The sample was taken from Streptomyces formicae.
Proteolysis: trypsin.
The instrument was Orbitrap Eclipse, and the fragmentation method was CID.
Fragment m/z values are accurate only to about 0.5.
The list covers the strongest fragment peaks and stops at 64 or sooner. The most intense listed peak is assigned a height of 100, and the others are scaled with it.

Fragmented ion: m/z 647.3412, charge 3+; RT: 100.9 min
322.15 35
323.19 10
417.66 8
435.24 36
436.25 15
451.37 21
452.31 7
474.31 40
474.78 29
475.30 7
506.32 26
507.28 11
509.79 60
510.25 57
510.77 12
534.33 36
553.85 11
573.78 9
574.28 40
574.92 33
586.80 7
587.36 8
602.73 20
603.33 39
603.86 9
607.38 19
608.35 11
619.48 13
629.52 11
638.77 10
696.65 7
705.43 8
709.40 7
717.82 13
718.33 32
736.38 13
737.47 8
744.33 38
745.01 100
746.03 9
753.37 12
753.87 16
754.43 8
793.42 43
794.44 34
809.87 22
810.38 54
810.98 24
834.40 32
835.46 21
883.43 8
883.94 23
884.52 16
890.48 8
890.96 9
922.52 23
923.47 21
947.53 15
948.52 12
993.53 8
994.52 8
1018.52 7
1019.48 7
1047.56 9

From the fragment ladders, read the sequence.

Neutral mass 1939.002 Da (precursor m/z 647.3412, 3+).

Series: y; read from: C-terminus; start: water plus a proton (19.018):
y2 322.15: +303.13 = a gap, perhaps F + R, or M(+15.99) + R
y3 435.24: +113.09 = L/I
y4 506.32: +71.08 = A
y5 607.38: +101.06 = T
y6 736.38: +129.00 = E
y7 793.42: +57.04 = G
y8 922.52: +129.10 = E
y9 993.53: +71.01 = A
From: last y ion; to: whole peptide (MH+); difference: 946.48 = a stretch of undetermined residues

From a start of one proton (1.007), the b ions read from the N-terminal end:
b ion 705.43: +704.42 = a stretch of undetermined residues
b ion 834.40: +128.97 = E
b ion 947.53: +113.13 = L/I
b ion 1018.52: +70.99 = A

Partial sequence: (704.42 Da)ELAEGETAL(303.13 Da). L stands for leucine or isoleucine, which have the same mass.

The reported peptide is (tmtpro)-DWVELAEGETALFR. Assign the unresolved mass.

Gap 704.42 -> (tmtpro)-DWV (704.382)
Gap 303.13 -> FR (303.170)
Its calculated mass is 1939.001 Da, and the precursor gives 1939.002.

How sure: 99%
Labelled peaks:
m/z 322.15: y2
m/z 417.66: b4++
m/z 435.24: y3
m/z 506.32: y4
m/z 507.28: y4 isotope
m/z 553.85: y10++
m/z 574.28: b7++
m/z 602.73: b8++
m/z 607.38: y5
m/z 705.43: b3
m/z 717.82: b10++
m/z 736.38: y6
m/z 737.47: y6 isotope
m/z 744.33: b11-H2O++
m/z 753.87: b11++
m/z 793.42: y7
m/z 810.38: b12++
m/z 834.40: b4
m/z 835.46: b4 isotope
m/z 883.94: b13++
m/z 922.52: y8
m/z 947.53: b5
m/z 993.53: y9
m/z 1018.52: b6